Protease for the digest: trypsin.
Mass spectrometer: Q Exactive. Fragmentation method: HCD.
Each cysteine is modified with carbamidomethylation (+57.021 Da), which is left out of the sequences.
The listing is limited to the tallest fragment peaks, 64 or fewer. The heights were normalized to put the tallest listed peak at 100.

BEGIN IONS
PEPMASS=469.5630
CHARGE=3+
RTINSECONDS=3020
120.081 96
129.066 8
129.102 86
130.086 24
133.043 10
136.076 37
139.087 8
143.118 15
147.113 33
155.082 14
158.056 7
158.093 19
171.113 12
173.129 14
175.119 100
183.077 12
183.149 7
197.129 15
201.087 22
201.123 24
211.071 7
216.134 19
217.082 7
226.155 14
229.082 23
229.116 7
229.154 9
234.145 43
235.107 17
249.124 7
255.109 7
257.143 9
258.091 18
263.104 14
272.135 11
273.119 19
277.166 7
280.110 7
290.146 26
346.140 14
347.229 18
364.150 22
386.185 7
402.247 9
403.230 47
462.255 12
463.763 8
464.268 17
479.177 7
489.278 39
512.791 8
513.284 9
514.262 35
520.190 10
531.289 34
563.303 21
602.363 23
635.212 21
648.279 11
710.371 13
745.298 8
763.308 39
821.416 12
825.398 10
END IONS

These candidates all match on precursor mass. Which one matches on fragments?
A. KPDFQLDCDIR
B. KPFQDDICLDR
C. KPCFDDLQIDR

Best fit: C
Series b and y, matched ions: 3 for A, 4 for B and 8 for C.

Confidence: 0.99
Peak labels: 120.081 is F immonium; 133.043 is C(cam) immonium; 158.093 is y1-NH3; 175.119 is y1; 226.155 is b2; 257.143 is y4-H2O^2+; 272.135 is y2-H2O; 273.119 is y2-NH3; 290.146 is y2; 386.185 is b3; 403.230 is y3; 513.284 is y4-H2O; 514.262 is y4-NH3; 520.190 is internal PCFD; 531.289 is y4; 635.212 is internal PCFDD; 648.279 is b5; 745.298 is b6-H2O; 763.308 is b6